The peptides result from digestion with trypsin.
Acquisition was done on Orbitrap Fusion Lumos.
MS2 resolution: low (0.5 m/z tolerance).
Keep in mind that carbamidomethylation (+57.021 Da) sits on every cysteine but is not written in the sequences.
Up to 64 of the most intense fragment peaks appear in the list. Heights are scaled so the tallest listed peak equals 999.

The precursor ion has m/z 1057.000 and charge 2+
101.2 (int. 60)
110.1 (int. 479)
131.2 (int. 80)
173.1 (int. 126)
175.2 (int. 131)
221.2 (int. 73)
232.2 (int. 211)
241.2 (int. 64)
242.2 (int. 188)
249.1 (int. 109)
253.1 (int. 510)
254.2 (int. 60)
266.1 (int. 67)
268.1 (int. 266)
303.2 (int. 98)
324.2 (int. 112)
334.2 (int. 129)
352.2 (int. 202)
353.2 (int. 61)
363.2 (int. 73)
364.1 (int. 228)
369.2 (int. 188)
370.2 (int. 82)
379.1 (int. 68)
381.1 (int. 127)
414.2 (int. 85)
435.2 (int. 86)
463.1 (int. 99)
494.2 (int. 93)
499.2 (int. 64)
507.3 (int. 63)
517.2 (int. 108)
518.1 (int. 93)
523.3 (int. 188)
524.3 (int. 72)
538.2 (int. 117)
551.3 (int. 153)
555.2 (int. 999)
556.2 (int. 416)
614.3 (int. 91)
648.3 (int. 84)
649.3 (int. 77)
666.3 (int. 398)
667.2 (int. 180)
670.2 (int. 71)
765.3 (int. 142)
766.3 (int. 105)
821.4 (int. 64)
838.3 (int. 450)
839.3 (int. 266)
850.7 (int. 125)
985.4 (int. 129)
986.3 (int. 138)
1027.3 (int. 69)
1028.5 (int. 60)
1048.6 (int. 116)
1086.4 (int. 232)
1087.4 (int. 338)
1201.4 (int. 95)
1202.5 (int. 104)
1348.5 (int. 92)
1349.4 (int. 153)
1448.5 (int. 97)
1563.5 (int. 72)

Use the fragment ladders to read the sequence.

The precursor ion (m/z 1057.000, charge 2+) has a neutral mass of 2111.985 Da.

y series, reading in from the C-terminus, initial value water plus a proton (19.018):
y1 175.2: +156.2 = R
y2 232.2: +57.0 = G
y3 369.2: +137.0 = H
y4 555.2: +186.0 = W
y5 670.2: +115.0 = D
y7 838.3: +168.1 = a gap that may be A + P (this step gives no order)
y8 985.4: +147.1 = F
y9 1086.4: +101.0 = T
y10 1201.4: +115.0 = D
y11 1348.5: +147.1 = F
Taking the last y ion from MH+ leaves 764.5 = a stretch of undetermined residues

b ions, from the N-terminus, starting at a proton (1.007):
b2 173.1: +172.1 = a gap that may be A + T, or D + G (this step gives no order)
b4 414.2: +241.1 = a gap that may be K/Q + L/I (this step gives no order)
b5 551.3: +137.1 = H
b6 666.3: +115.0 = D
b7 765.3: +99.0 = V
b9 1027.3: +262.0 = a gap that may be D + F, or D + M(+15.99), or M + M, or V + Y (this step gives no order)

Sequence with mass gaps: <172.1><241.1>HDVFDTF<168.1>DWHGR.

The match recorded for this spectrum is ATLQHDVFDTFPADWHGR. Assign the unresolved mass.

The gap of 172.1 is AT, calculated 172.085.
The gap of 241.1 is LQ, calculated 241.143.
The gap of 168.1 is PA, calculated 168.090.
The whole peptide comes to 2111.981 Da, against 2111.985 measured.

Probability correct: 0.99
Peak labels:
110.1,imm H
173.1,b2
175.2,y1
232.2,y2
268.1,b3-H2O
352.2,y3-NH3
353.2,y3-NH3 13C
369.2,y3
414.2,b4
523.3,a5
538.2,y4-NH3
551.3,b5
555.2,y4
556.2,y4 13C
648.3,b6-H2O
666.3,b6
667.2,b6 13C
670.2,y5
765.3,b7
821.4,y7-NH3
838.3,y7
839.3,y7 13C
985.4,y8
1027.3,b9
1086.4,y9
1201.4,y10
1348.5,y11